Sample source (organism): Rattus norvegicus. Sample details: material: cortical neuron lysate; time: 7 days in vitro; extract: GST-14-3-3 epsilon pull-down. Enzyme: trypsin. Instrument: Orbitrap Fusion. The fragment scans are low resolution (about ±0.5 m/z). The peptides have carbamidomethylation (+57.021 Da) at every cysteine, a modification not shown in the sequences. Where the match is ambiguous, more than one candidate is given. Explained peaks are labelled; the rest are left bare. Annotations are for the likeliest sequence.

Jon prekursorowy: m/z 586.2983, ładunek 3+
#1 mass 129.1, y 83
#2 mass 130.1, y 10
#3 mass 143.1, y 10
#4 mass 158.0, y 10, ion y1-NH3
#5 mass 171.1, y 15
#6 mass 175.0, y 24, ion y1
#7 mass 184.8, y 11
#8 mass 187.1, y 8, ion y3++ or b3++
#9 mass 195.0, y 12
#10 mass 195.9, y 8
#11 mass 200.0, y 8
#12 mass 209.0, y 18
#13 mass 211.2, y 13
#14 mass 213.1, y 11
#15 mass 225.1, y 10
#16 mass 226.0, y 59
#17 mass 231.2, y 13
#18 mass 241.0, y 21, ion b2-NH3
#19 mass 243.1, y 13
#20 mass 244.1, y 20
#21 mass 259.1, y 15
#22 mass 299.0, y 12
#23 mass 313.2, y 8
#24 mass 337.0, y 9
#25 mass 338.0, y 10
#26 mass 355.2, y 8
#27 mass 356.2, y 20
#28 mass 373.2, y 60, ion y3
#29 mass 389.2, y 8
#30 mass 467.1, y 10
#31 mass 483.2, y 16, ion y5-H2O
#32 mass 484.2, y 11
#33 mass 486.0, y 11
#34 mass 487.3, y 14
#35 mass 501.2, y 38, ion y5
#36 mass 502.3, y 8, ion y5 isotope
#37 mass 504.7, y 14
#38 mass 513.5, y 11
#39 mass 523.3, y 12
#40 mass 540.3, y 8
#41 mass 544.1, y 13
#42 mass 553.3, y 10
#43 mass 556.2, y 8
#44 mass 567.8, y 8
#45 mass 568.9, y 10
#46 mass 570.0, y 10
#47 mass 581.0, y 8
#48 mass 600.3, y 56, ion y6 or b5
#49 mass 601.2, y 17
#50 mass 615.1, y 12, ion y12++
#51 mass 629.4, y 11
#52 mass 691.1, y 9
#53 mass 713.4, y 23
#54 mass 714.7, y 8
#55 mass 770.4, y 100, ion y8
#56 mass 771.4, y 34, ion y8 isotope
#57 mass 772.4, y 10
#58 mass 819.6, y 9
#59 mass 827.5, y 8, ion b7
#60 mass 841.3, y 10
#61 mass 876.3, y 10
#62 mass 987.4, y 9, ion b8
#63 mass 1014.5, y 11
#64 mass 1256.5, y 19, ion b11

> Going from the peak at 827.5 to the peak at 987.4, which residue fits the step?
A difference of 159.9 is observed; it matches cysteine (C) with carbamidomethylation, residue mass 160.0.

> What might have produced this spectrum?
EQDRARACVAVAGTPR 98%

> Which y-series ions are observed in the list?
y1, y3, y5, y8 and y12.

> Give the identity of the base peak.
The peak at m/z 770.4 belongs to y8, i.e. the last 8 residues (VAVAGTPR), charge 1+.

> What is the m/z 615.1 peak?
The annotation at m/z 615.1 is y12++, which stands for the last 12 residues (ARACVAVAGTPR), charge 2+.

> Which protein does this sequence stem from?
Melatonin-related receptor (Gpr50, A6KUL8), residues 356 to 371.